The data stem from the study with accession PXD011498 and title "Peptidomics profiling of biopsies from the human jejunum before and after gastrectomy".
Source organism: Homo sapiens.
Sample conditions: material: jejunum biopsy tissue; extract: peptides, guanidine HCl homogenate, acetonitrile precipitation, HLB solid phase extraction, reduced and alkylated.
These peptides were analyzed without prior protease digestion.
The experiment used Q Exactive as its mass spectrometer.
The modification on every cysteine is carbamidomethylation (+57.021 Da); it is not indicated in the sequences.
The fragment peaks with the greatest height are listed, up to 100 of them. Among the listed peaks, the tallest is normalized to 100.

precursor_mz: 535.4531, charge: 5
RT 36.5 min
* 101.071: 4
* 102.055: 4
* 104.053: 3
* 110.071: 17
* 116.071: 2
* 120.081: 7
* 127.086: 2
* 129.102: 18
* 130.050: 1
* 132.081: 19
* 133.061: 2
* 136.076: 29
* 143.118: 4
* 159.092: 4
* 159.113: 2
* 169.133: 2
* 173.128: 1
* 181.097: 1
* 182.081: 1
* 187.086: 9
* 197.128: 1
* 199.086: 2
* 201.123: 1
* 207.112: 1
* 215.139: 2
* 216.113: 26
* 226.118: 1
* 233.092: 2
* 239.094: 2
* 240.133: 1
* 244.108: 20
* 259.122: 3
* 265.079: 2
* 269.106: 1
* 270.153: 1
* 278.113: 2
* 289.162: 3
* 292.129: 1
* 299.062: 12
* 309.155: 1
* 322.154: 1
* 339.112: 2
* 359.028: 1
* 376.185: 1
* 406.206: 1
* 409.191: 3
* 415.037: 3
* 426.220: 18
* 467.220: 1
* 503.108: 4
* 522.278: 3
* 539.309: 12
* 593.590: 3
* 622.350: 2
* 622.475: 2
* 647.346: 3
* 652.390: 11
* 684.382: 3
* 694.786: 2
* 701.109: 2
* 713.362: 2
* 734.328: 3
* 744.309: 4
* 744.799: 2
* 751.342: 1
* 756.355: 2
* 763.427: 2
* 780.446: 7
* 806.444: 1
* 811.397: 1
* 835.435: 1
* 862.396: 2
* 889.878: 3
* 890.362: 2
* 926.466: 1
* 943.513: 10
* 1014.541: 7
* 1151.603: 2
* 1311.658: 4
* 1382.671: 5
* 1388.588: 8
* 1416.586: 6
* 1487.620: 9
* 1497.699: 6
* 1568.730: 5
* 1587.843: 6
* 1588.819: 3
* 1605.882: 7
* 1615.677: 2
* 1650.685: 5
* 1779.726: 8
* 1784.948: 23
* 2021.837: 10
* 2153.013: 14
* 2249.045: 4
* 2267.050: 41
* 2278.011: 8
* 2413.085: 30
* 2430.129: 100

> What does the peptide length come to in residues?
21 amino acid residues.

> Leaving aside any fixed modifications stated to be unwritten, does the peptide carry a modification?
No, none to report.

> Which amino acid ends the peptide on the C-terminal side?
Asparagine, symbol N.

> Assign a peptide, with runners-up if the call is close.
- GWYNYRHQADACHAYQIIHRN [99%]

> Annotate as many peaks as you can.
{"imm(Q)": 101.071, "imm(H)": 110.071, "y1": 133.061, "imm(Y)": 136.076, "imm(W)": 159.092, "a2": 216.113, "b2": 244.108, "y4²⁺": 270.153, "int YN": 278.113, "y2": 289.162, "int YQ": 292.129, "y3-NH3": 409.191, "y3": 426.220, "y4-NH3": 522.278, "y4": 539.309, "y5": 652.390, "y18³⁺": 756.355, "y6-NH3": 763.427, "y6": 780.446, "y7-NH3": 926.466, "y7": 943.513, "y8": 1014.541, "y9": 1151.603, "y10": 1311.658, "y11": 1382.671, "y12": 1497.699, "y13": 1568.730, "b16": 2021.837, "y17": 2153.013, "y18-H2O": 2249.045, "y18": 2267.050, "y19-NH3": 2413.085, "y19": 2430.129}

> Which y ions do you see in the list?
y1, y2, y3, y4, y5, y6, y7, y8, y9, y10, y11, y12, y13, y17, y18 and y19.

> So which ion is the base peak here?
m/z 2430.129 is assigned as y19, that is, the last 19 residues (YNYRHQADACHAYQIIHRN), charge 1+.

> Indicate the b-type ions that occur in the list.
b2 and b16.

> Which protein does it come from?
Legumain (LGMN, Q99538), residues 39 to 59.